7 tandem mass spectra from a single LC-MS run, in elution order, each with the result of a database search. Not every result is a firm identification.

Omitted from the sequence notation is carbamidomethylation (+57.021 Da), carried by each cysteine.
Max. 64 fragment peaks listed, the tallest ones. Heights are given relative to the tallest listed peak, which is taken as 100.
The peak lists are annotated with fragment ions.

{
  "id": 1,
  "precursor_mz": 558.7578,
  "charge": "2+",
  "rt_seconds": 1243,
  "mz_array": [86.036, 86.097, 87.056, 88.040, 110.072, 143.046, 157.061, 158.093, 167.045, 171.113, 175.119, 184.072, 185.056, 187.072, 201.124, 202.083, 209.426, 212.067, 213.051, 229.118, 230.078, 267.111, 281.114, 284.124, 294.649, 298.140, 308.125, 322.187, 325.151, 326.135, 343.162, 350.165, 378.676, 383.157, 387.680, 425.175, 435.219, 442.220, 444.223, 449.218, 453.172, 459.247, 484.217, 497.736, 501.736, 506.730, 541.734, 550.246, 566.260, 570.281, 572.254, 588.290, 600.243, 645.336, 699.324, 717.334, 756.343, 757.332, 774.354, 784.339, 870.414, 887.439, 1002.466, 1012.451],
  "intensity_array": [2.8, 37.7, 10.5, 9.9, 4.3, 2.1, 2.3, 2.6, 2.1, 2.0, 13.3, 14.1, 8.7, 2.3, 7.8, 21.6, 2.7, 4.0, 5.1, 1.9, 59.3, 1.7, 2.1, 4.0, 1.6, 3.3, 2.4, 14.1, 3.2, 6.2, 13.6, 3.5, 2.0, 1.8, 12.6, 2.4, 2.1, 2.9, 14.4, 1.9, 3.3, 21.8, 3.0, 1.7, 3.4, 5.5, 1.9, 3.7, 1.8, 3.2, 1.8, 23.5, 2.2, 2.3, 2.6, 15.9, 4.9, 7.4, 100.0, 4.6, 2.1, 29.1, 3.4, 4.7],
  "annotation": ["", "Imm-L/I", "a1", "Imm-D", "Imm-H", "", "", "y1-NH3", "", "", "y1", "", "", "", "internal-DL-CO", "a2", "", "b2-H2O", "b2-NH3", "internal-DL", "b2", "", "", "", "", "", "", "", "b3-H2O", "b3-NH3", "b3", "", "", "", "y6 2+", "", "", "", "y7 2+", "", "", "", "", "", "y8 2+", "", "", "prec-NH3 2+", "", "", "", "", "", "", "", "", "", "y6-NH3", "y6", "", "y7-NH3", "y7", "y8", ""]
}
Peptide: NDLHHGMHR
Probability correct: 35%
Runners-up: none close

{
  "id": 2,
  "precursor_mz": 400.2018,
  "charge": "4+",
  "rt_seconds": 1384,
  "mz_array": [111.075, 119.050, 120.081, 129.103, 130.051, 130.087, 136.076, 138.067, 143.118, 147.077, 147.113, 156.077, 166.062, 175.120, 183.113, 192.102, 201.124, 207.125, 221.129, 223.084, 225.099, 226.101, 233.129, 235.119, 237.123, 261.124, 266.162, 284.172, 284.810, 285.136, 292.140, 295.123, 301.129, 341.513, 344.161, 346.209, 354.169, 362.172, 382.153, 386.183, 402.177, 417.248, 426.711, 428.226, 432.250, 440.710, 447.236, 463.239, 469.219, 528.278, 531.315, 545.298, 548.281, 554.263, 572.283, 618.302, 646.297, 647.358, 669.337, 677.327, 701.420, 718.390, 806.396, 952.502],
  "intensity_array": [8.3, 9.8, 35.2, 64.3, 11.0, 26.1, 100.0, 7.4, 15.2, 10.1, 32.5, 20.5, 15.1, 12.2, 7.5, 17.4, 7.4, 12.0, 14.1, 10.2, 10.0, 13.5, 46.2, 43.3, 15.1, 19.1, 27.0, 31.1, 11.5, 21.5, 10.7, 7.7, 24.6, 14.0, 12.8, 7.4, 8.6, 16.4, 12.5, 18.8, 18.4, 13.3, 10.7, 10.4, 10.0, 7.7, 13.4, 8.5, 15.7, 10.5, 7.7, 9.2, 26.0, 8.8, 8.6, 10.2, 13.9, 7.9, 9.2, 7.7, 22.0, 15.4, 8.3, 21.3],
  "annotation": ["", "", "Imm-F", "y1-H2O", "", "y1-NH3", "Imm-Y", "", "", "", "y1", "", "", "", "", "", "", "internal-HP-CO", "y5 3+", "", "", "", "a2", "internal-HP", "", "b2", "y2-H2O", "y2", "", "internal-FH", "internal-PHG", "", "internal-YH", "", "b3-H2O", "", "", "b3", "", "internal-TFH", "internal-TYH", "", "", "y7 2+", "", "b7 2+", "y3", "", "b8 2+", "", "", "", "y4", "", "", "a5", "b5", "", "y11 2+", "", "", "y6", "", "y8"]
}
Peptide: PYTFHPHGITYHK
Probability correct: 90%
Runners-up: none close
Precursor error: -3.5 ppm | Cleavages seen: 10 of 12 | Order taken from the database: P1-Y2, F4-H5

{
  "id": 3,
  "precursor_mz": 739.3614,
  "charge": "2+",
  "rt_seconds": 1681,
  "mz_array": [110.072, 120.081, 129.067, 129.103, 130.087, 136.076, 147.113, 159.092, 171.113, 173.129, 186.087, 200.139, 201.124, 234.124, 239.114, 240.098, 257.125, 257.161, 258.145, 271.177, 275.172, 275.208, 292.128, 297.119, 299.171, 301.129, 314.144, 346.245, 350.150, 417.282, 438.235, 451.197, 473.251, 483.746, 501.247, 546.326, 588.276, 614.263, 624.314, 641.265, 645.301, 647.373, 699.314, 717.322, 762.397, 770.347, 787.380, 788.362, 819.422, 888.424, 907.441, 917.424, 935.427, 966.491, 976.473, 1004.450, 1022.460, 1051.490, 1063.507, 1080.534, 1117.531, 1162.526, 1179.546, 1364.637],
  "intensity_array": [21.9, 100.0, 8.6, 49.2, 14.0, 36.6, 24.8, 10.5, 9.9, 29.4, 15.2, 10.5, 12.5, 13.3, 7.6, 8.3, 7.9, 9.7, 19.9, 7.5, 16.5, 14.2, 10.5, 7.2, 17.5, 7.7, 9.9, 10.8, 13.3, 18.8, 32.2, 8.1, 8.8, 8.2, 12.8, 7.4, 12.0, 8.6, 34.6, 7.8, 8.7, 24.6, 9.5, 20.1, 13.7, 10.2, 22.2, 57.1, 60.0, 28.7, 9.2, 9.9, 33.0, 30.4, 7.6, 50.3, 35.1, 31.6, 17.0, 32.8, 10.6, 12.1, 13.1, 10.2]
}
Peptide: unknown
Part of the spectrum fits: SLYHSEAFSINFGDTEAAKK [z=3] - 147.11 y1 | 201.12 b2 | 275.21 y2 | 346.25 y3 | 417.28 y4 | 501.25 b4 | 546.33 y5 | 588.28 b5 | 647.37 y6 | 717.32 b6 | 762.40 y7 | 788.36 b7 | 819.42 y8 | 935.43 b8 | 966.49 y9 | 1022.46 b9 | 1080.53 y10

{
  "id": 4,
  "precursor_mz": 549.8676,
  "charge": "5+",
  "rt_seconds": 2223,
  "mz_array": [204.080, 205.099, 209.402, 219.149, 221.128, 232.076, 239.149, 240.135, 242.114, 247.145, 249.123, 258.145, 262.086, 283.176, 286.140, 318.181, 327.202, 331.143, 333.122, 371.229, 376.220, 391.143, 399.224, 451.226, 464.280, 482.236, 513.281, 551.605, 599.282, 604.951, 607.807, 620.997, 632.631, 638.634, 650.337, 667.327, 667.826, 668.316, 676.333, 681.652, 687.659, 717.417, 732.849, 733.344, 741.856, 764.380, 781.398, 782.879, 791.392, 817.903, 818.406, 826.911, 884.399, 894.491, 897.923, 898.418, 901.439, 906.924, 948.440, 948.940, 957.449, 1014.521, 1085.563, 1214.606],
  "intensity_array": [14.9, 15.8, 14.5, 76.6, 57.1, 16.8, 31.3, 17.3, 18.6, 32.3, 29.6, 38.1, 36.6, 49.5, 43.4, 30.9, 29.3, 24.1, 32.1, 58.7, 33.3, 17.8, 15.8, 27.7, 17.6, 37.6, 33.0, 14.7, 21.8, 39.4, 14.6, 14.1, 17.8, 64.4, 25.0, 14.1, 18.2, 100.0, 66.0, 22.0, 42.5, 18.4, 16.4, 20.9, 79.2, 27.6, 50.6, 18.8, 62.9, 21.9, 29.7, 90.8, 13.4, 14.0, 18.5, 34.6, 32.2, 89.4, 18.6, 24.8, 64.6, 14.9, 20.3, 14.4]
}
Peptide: unassigned

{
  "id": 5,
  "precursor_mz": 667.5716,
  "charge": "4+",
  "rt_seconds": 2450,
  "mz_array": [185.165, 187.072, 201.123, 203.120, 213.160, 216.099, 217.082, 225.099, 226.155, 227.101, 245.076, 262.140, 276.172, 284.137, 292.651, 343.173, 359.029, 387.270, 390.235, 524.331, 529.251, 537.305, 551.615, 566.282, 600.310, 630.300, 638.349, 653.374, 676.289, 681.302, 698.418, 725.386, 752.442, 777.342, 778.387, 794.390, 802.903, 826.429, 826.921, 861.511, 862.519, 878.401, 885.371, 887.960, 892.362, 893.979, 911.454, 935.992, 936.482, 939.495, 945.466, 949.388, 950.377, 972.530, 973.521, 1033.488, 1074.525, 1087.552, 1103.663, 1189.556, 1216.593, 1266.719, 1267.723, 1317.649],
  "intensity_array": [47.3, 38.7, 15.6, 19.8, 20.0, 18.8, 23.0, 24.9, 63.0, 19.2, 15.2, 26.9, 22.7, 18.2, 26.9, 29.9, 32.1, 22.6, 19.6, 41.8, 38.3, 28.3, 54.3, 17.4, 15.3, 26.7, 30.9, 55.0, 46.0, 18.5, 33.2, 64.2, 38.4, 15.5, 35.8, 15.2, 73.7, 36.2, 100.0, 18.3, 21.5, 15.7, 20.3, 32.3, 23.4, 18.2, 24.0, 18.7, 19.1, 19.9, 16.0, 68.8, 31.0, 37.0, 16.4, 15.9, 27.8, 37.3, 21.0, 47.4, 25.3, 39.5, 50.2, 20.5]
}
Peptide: no confident match

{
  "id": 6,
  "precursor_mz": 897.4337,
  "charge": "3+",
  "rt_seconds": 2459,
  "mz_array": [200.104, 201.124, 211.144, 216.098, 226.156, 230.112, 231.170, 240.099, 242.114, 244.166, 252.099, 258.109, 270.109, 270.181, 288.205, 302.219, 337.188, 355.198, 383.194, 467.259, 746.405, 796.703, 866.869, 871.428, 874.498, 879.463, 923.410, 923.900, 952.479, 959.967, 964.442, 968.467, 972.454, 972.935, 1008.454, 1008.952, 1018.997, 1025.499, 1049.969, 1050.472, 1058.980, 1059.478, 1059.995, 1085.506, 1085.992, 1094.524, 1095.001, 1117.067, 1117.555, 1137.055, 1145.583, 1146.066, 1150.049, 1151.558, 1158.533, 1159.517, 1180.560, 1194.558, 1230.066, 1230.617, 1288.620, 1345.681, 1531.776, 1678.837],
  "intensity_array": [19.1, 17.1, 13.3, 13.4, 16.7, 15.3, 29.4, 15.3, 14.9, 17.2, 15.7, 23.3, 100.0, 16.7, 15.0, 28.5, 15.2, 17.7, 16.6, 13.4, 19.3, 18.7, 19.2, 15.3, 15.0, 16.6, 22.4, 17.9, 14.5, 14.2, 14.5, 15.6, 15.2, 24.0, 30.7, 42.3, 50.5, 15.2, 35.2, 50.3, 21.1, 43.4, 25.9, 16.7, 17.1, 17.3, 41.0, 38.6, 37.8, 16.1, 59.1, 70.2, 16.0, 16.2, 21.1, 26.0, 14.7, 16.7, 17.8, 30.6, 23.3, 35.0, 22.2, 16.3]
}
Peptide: no reliable match

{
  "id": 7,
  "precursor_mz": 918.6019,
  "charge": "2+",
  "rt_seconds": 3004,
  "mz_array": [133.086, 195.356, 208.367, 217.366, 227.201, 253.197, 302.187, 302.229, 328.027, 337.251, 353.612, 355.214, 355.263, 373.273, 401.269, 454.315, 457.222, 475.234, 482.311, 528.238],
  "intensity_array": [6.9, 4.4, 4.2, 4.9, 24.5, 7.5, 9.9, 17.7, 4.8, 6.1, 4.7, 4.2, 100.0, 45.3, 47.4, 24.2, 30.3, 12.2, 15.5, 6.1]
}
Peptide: unknown

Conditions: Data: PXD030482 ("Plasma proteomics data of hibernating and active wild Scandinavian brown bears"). Species of origin: Ursus arctos arctos. Sample conditions: material: blood plasma (EDTA); extract: 50K MWCO filter permeate. Cleavage enzyme: trypsin. Spectra from Q Exactive HF, fragmentation method HCD.